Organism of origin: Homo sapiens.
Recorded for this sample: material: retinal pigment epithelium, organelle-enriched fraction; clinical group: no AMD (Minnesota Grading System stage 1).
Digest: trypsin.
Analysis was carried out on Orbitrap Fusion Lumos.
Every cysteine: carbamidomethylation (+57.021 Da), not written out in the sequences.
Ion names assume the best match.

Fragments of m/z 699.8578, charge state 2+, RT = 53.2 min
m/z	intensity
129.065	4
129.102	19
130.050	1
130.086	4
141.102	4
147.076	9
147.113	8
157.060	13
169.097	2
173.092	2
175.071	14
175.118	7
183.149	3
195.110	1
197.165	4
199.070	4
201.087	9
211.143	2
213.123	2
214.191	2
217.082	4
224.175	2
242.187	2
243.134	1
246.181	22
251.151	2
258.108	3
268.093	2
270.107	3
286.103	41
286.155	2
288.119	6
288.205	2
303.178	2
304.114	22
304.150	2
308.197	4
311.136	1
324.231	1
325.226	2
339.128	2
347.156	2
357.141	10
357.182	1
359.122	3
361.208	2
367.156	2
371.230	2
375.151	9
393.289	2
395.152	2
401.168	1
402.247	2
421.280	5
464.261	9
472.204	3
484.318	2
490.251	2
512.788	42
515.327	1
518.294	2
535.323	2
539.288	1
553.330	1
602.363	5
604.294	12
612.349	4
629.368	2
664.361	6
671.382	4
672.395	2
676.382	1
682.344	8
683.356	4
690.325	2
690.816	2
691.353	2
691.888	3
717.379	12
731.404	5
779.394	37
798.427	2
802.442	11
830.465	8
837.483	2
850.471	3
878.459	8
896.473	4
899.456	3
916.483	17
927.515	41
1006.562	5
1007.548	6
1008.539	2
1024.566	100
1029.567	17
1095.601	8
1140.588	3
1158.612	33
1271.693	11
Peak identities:
m/z 129.102: y(1)-H2O
m/z 130.086: y(1)-NH3
m/z 141.102: internal-AP-CO
m/z 147.076: a(2)
m/z 147.113: y(1)
m/z 157.060: b(2)-H2O
m/z 169.097: internal-AP
m/z 173.092: internal-EA-CO
m/z 175.071: b(2)
m/z 183.149: internal-PL-CO
m/z 199.070: internal-SE-H2O
m/z 201.087: internal-EA
m/z 211.143: internal-PL
m/z 217.082: internal-SE
m/z 246.181: y(2)
m/z 270.107: internal-SEA-H2O
m/z 286.103: b(3)-H2O
m/z 288.119: internal-SEA
m/z 304.114: b(3)
m/z 308.197: internal-PPL
m/z 324.231: internal-PLI
m/z 347.156: a(4)
m/z 357.141: b(4)-H2O
m/z 359.122: internal-NED
m/z 361.208: y(3)
m/z 375.151: b(4)
m/z 421.280: internal-PPLI
m/z 464.261: y(8)(2+)
m/z 472.204: b(5)
m/z 490.251: y(4)
m/z 512.788: y(9)(2+)
m/z 535.323: internal-PPLIN
m/z 604.294: y(5)
m/z 682.344: b(7)
m/z 717.379: y(6)
m/z 830.465: y(7)
m/z 927.515: y(8)
m/z 1006.562: y(9)-H2O
m/z 1007.548: y(9)-NH3
m/z 1024.566: y(9)
m/z 1095.601: y(10)
Match: SSEAPPLINEDVK
Posterior probability: 99%
Next best: -
PTMs: none
Chemical formula: C60H99N15O23
Mass error: -2.0 ppm
Matched intensity: 65%
Bond coverage: 11 of 12
Protein match: Dolichyl-diphosphooligosaccharide--protein glycosyltransferase subunit 1 (RPN1, P04843)
Position in protein: 25-37
Organism: Homo sapiens
Residues whose order the peaks leave open: none